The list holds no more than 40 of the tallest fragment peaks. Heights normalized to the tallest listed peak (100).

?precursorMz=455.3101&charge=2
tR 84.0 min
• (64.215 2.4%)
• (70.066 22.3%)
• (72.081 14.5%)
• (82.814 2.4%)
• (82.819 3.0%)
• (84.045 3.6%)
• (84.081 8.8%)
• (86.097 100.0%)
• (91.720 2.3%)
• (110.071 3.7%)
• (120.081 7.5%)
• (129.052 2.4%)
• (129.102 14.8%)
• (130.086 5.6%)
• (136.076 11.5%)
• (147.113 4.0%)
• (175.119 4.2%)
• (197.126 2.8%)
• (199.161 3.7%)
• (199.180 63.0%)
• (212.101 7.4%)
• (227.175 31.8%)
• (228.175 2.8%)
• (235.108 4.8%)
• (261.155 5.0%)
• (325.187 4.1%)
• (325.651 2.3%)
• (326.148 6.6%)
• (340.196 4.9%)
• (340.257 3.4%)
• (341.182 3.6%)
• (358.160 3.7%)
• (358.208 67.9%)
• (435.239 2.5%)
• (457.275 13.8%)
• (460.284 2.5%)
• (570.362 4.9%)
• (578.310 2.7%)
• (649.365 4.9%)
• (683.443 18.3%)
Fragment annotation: 147.113 y1 +K; 261.155 y2 +N; 358.208 y3 +P; 457.275 y4 +V; 570.362 y5 +L; 683.443 y6 +L; 227.175 b2 +LI; 340.257 b3 +L; 129.102 y1-H2O; 130.086 y1-NH3; 340.196 y3-H2O; 341.182 y3-NH3; 199.180 a2; 197.126 internal-VP; 212.101 internal-PN; 70.066 immonium P; 72.081 immonium V; 84.081 immonium K-NH3; 86.097 immonium L/I
Shortlist:
1. LILLVPNK, probability 99%
Mods: none; Elemental formula: C44H80N10O10; Calculated monoisotopic mass: 908.6059 Da; Precursor error: -0.3 ppm; Explained intensity: 83%; Bonds covered: 6 of 7; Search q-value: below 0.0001; Protein: Bacteriocin-associated integral membrane protein (BATR1942_20270, A0ABM5M486); Position in protein: 470-477; Species: Bacillus atrophaeus; Residues whose order the peaks leave open: none

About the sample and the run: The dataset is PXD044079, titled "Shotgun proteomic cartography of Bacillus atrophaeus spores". The sample was prepared from Bacillus atrophaeus ATCC 9372. Experimental condition: strain: ATCC 9372; material: spores; extract: SDS-PAGE single band, trypsin digest. Protein cleavage by trypsin. Data acquired on Q Exactive HF.